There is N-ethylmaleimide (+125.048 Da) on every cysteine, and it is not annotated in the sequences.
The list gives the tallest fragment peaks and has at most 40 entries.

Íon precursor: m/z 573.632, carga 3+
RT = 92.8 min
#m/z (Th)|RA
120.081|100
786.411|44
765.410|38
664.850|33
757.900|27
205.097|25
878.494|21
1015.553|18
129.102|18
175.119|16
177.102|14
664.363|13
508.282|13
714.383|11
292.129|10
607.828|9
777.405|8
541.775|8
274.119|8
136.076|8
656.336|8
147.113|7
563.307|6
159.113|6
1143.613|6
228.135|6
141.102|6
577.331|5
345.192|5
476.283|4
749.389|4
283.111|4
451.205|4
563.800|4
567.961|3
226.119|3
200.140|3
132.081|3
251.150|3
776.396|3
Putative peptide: FGSVNAQHITSTSTLR
Chance of being right: 0.99
Modifications: none | Formula: C73H119N23O25 | Calculated mass: 1717.8747 Da | Explained intensity: 85% | Order not shown by the fragments: S13-L15
Fragment assignments: 120.081 (immonium F), 175.119 (y(1)), 177.102 (a(2)), 205.097 (b(2)), 251.150 (int(HI)), 274.119 (b(3)-H2O), 292.129 (b(3)), 451.205 (int(NAQH)), 476.283 (y(4)), 508.282 (y(9) 2+), 563.307 (y(10)-H2O 2+), 563.800 (y(10)-NH3 2+), 567.961 (prec-NH3 3+), 577.331 (y(5)), 607.828 (y(11) 2+), 656.336 (y(12)-NH3 2+), 664.363 (y(6)), 664.850 (y(12) 2+), 714.383 (y(13) 2+), 749.389 (y(14)-NH3 2+), 757.900 (y(14) 2+), 765.410 (y(7)), 777.405 (y(15)-H2O 2+), 786.411 (y(15) 2+), 878.494 (y(8)), 1015.553 (y(9)), 1143.613 (y(10))

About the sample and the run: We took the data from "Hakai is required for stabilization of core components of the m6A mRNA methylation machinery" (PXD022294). The sample comes from Drosophila melanogaster. Conditions of this sample: strain: S2R+; material: cells; genotype: control knockdown (lacZ dsRNA). Proteins were subjected to digestion with trypsin. Fragment spectra were generated by HCD and measured on Q Exactive Plus.